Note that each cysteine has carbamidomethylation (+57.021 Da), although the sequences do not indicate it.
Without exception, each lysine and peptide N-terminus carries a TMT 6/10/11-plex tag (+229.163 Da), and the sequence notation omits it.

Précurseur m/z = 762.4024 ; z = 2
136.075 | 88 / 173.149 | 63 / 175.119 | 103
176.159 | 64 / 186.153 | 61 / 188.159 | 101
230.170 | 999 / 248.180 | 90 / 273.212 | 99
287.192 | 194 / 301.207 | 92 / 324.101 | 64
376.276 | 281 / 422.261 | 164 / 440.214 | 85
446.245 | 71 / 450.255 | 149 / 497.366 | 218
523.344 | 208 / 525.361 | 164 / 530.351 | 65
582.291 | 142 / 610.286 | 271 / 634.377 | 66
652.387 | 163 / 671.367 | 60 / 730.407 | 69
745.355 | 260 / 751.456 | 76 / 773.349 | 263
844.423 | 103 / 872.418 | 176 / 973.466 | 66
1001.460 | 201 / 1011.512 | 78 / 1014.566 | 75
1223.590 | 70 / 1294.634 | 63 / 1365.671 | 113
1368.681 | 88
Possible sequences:
- GYCYVEFK | 0.99
Mods: only the fixed ones; Elemental formula: C66[13C]8H108N12[15N]2O18S; Calculated mass: 1522.7896 Da; Error: +0.4 ppm; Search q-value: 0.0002; Protein's organism: Rattus norvegicus; Neutral mass: 1522.790 Da
Peak annotations:
136.075 | 88 (Y immonium) / 173.149 | 63 (?) / 175.119 | 103 (?)
176.159 | 64 (?) / 186.153 | 61 (?) / 188.159 | 101 (?)
230.170 | 999 (whole tag) / 248.180 | 90 (?) / 273.212 | 99 (?)
287.192 | 194 (b_1) / 301.207 | 92 (?) / 324.101 | 64 (internal-YC)
376.276 | 281 (y_1) / 422.261 | 164 (a_2) / 440.214 | 85 (?)
446.245 | 71 (?) / 450.255 | 149 (b_2) / 497.366 | 218 (?)
523.344 | 208 (y_2) / 525.361 | 164 (?) / 530.351 | 65 (?)
582.291 | 142 (a_3) / 610.286 | 271 (b_3) / 634.377 | 66 (y_3-H2O)
652.387 | 163 (y_3) / 671.367 | 60 (?) / 730.407 | 69 (?)
745.355 | 260 (a_4) / 751.456 | 76 (y_4) / 773.349 | 263 (b_4)
844.423 | 103 (a_5) / 872.418 | 176 (b_5) / 973.466 | 66 (a_6)
1001.460 | 201 (b_6) / 1011.512 | 78 (?) / 1014.566 | 75 (?)
1223.590 | 70 (?) / 1294.634 | 63 (?) / 1365.671 | 113 (?)
1368.681 | 88 (?)

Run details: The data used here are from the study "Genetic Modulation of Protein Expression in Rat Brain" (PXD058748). Sample origin: Rattus norvegicus. Sample details: material: whole brain. Proteins were subjected to digestion with trypsin. The peptide ions were fragmented by HCD; the mass spectrometer was Orbitrap Fusion.